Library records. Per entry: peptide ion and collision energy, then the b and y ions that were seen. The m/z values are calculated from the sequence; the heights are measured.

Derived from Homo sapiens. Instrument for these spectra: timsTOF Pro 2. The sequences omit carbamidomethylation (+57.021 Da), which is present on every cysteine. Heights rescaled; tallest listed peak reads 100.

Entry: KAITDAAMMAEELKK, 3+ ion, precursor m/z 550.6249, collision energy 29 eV
336.19(15) = b7++
359.21(20) = y6++
388.29(5) = y3
414.27(6) = b4
424.73(17) = y7++
502.75(14) = b10++
517.33(6) = y4
525.77(4) = y9++
529.30(9) = b5
567.27(11) = b11++
600.34(25) = b6
618.80(12) = y11++
646.38(18) = y5
669.33(16) = y12++
671.37(100) = b7
717.41(34) = y6
725.87(13) = y13++
752.38(23) = b14++
761.39(10) = y14++
802.41(17) = b8
848.45(41) = y7
933.45(7) = b9
979.50(4) = y8
1004.49(2) = b10
1050.53(3) = y9
1121.57(12) = y10
1236.60(4) = y11

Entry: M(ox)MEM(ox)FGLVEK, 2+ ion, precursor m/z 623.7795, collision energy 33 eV
276.16(31) = y2
279.08(45) = b2
375.22(61) = y3
408.13(100) = b3
488.31(48) = y4
545.33(93) = y5
555.16(28) = b4
692.40(49) = y6
702.23(46) = b5
759.25(18) = b6
839.43(53) = y7
872.34(45) = b7
968.48(89) = y8
971.40(25) = b8
1099.52(24) = y9

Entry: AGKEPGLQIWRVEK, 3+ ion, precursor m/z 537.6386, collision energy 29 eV
276.16(25) = y2
359.21(39) = y5++
386.20(42) = b4
391.21(42) = b8++
479.78(42) = y7++
531.32(46) = y4
536.32(42) = y8++
540.28(48) = b6
613.36(100) = y10++
618.85(20) = b11++
653.36(37) = b7
668.38(41) = b12++
677.88(59) = y11++
717.40(34) = y5
732.90(46) = b13++
770.44(13) = y13++
781.42(69) = b8
830.49(37) = y6
894.50(14) = b9
958.55(17) = y7
1071.63(21) = y8
1080.58(25) = b10
1128.65(23) = y9

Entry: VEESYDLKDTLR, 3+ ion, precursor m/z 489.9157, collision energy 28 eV
229.12(28) = b2
288.20(31) = y2
389.25(37) = y3
504.28(100) = y4
512.28(36) = y8++
555.79(46) = y9++
620.31(60) = y10++
632.37(46) = y5
647.31(21) = b11++
684.84(32) = y11++
745.46(22) = y6
836.37(13) = b7
860.48(68) = y7
1023.55(37) = y8
1079.49(41) = b9
1110.58(9) = y9

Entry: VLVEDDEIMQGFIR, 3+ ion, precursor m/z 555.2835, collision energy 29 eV
312.23(44) = b3
376.20(54) = y6++
435.27(100) = y3
441.27(55) = b4
492.29(59) = y4
556.30(69) = b5
620.35(59) = y5
671.32(44) = b6
751.39(46) = y6
800.37(14) = b7
864.48(9) = y7
913.45(25) = b8
993.52(48) = y8
1223.57(39) = y10

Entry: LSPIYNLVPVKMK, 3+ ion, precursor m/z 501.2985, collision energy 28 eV
278.15(63) = y2
406.25(87) = y3
411.26(48) = b4
505.32(35) = y4
574.32(42) = b5
602.37(100) = y5
688.37(66) = b6
801.45(14) = b7
814.52(30) = y7
928.56(62) = y8
1091.63(56) = y9